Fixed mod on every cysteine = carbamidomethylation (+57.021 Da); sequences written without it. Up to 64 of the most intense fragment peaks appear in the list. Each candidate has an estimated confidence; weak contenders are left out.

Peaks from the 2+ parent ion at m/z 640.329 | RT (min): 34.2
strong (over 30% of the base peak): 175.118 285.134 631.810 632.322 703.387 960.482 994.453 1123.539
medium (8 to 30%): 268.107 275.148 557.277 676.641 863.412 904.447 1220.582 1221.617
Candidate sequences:
1. RYLQAASNNSR, probability 0.99
Chemical formula: C52H86N20O18 | Calculated mass: 1278.6429 Da | Backbone bonds with an ion: 5 of 10 | Protein: Zinc finger protein 148 (ZNF148, Q9UQR1)
Explained peaks:
175.118,y1
631.810,precursor-NH3++
703.387,b6
904.447,b8
960.482,y9
1123.539,y10

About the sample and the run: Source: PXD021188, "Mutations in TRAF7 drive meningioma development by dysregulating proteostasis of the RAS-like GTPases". The sample analysed here came from Homo sapiens. The sample: material: primary meningeal cells; extract: tryptic digest, total proteome. The proteins were cleaved with trypsin. The experiment used Q Exactive HF as its mass spectrometer.